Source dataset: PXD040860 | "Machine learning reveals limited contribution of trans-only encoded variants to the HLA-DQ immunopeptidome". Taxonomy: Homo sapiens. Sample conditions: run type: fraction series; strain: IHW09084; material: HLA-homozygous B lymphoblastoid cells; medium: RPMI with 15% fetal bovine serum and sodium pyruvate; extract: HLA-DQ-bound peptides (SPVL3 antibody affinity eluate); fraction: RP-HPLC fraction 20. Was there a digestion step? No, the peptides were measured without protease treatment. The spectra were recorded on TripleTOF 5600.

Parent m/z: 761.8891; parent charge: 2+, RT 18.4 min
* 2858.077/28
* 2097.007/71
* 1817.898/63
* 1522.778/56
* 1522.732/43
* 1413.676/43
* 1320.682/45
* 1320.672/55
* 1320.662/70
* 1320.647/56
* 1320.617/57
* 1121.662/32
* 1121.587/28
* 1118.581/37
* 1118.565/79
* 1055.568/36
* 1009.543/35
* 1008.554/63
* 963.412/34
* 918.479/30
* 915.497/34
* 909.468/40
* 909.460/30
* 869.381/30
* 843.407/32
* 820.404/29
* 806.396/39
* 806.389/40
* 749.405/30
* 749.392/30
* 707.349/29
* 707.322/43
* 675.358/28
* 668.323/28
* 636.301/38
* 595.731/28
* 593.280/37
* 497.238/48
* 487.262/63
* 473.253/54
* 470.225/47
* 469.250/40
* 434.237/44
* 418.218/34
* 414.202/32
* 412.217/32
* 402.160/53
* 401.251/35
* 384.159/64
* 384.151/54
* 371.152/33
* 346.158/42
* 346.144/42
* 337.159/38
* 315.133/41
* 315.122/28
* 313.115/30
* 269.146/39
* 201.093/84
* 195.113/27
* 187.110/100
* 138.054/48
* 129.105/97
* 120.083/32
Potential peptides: {"AENSLVAYKAASDIA": 0.99}
Modified residues: none
Chemical formula: C66H107N17O24
Theoretical neutral mass: 1521.7675 Da
Mass error: -2.5 ppm
Explained intensity: 19%
Cleavages seen: 7 of 14
Precursor neutral mass: 1521.764 Da
Order taken from the database: A1-N3, A7-Y8, K9-A11, S12-D13, I14-A15
Identified fragments:
m/z 675.358: y7
m/z 909.468: y9
m/z 1008.554: y10
m/z 315.133: b3
m/z 402.160: b4
m/z 1118.581: b11
m/z 1320.647: b13
m/z 820.404: y8-H2O
m/z 384.151: b4-H2O
m/z 497.238: b5-H2O
m/z 668.323: b7-NH3
m/z 1522.778: parent